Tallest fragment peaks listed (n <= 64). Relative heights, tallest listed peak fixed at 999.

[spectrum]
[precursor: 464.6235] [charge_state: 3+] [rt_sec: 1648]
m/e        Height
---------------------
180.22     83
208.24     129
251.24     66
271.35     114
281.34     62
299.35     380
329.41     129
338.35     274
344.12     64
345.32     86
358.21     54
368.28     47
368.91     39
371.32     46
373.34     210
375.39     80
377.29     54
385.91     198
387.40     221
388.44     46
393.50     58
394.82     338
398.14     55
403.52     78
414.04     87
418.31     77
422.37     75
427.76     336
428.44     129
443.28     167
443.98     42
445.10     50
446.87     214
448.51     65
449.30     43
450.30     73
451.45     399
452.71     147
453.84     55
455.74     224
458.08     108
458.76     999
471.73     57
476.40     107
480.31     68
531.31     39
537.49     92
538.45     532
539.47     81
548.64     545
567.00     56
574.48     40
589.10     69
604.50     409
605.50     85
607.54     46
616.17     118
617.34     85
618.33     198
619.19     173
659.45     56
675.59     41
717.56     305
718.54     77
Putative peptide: [TMTpro]-GLEIHSK[TMTpro] (prob. 80%)
Precursor neutral mass: 1390.849 Da
Interpreted peaks:
338.35 y3++ or y6-H2O+++
394.82 y4++
427.76 b5++
451.45 y1
458.76 precursor-H2O+++
538.45 y2
539.47 y2 isotope
604.50 b3
605.50 b3 isotope
675.59 y3
717.56 b4
718.54 b4 isotope

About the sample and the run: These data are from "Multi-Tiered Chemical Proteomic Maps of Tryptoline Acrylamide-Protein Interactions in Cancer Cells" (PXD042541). The sample originates from Homo sapiens. Sample conditions: strain: Ramos; material: cells. Digestion enzyme: trypsin. Peptides were fragmented with CID. Fragment masses are of low resolution, good to about 0.5 m/z.